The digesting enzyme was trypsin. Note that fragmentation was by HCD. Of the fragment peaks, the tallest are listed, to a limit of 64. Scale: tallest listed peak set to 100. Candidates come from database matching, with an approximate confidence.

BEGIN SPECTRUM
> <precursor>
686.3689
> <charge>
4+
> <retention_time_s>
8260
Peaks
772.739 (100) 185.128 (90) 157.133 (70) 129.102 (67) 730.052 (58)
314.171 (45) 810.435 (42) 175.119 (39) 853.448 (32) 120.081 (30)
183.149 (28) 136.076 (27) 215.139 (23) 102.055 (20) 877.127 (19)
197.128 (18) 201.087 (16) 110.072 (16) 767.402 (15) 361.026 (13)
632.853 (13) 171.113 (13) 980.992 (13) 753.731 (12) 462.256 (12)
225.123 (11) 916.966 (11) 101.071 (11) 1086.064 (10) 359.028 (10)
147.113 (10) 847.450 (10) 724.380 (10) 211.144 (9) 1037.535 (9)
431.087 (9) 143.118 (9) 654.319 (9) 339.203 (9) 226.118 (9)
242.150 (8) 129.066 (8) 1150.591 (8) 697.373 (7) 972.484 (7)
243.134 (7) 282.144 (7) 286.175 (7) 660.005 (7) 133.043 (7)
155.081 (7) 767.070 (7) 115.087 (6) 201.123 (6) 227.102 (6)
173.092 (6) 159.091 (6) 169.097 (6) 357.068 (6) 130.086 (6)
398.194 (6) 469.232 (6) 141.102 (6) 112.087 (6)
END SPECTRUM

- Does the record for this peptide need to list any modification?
  No, none.

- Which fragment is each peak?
  immonium Q 101.07, immonium E 102.06, immonium R-NH3 112.09, internal GA 129.07, immonium Y 136.08, internal AP-CO 141.10, internal IG-CO 143.12, a2 157.13, internal AP 169.10, internal IG 171.11, internal AE-CO 173.09, y1 175.12, internal PI-CO 183.15, b2 185.13, internal AE 201.09, internal PI 211.14, internal EI-CO 215.14, internal EI-H2O 225.12, internal GAP 226.12, internal IQ 242.15, internal EI 243.13, a3 286.18, b3 314.17, internal PIQ 339.20, y7++ 462.26, y10++ 632.85, y5 654.32, y16+++ 660.01, y11++ 697.37, y18+++ 730.05, y19+++ 753.73, y6 767.40, y20+++ 772.74, y21+++ 810.44, y22+++ 853.45, y23+++ 877.13, y15-NH3++ 916.97, y16-NH3++ 980.99, y17-NH3++ 1037.54, y18-NH3++ 1086.06

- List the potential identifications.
  LAEIGAPIQGNREELVERLQSYTR
Confidence: confident, 99%

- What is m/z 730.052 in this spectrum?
  m/z 730.052 corresponds to y18+++, i.e. the last 18 residues (PIQGNREELVERLQSYTR), charge 3+.

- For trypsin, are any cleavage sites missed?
  2, located after R12 and R18.